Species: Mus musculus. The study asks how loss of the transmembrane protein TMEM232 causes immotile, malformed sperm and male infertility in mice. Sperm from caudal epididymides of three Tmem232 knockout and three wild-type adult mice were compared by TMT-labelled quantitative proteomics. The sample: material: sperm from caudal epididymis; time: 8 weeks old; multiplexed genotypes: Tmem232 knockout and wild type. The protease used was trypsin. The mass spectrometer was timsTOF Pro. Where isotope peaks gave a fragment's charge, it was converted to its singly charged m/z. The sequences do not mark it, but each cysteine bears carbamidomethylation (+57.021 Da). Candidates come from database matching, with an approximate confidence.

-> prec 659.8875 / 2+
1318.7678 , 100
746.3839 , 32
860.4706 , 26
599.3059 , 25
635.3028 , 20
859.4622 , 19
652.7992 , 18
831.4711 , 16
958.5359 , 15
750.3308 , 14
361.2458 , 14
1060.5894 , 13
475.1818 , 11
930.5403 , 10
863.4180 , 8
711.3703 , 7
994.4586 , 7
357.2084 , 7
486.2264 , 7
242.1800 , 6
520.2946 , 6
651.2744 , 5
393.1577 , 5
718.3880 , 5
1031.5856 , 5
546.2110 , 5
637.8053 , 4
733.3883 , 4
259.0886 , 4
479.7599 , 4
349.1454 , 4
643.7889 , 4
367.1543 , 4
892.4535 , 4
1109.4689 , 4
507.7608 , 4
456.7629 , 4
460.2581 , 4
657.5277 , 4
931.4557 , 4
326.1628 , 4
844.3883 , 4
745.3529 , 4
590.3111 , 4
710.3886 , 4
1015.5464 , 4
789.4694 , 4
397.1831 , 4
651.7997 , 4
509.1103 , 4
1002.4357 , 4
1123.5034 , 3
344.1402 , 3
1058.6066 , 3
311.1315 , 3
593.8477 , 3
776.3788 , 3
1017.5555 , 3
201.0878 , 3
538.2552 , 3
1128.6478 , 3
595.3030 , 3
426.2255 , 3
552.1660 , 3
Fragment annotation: 361.2458 = y3, 486.2264 = b4, 599.3059 = b5, 746.3839 = b6, 859.4622 = b7, 958.5359 = b8, 718.3880 = a6, 831.4711 = a7, 930.5403 = a8, 1318.7678 = precursor
Putative peptide: AREEIFLVTLK, probability 98%
Formula: C61H103N15O17 | Calculated monoisotopic mass: 1317.7656 Da | Intensity explained: 44% | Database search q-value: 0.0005 | Taxon: Mus musculus